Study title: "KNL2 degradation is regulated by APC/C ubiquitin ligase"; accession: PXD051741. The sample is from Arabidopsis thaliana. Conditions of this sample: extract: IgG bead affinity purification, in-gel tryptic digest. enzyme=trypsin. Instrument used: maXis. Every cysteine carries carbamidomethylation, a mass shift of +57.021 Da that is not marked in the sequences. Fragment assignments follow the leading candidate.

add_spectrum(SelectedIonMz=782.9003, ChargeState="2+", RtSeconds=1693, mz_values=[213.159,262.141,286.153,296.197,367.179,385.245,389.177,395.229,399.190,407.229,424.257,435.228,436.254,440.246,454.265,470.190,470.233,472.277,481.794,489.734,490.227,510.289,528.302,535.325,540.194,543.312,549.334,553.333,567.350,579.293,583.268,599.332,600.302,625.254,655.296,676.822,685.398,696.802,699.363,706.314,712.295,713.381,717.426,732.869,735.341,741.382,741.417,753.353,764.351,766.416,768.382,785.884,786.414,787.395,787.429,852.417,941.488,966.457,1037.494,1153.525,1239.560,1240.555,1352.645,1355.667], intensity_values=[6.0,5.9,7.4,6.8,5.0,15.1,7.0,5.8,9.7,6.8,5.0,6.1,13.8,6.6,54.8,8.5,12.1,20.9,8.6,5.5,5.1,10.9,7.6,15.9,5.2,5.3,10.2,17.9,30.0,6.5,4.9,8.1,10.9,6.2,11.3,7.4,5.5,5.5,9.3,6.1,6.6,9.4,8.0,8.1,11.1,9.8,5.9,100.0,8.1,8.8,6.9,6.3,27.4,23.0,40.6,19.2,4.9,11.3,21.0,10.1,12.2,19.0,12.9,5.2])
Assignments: 213.16 b2+; 470.19 internal-PGEGE; 470.23 y4+; 510.29 b5-H2O+; 528.30 b5+; 599.33 b6+; 676.82 y13++; 713.38 b7+; 735.34 y7-H2O+; 753.35 y7+; 852.42 y8+; 966.46 y9+; 1037.49 y10+; 1239.56 y12+; 1352.65 y13+
Best candidate: VILSDANVPGEGEHK
Confidence: 99%
Other possibilities: none
Formula: C67H109N19O24
Monoisotopic mass: 1563.7893 Da
Error: -2.1 ppm
Share of listed intensity explained: 32%
Backbone bonds with an ion: 7 of 14
Precursor neutral mass: 1563.786 Da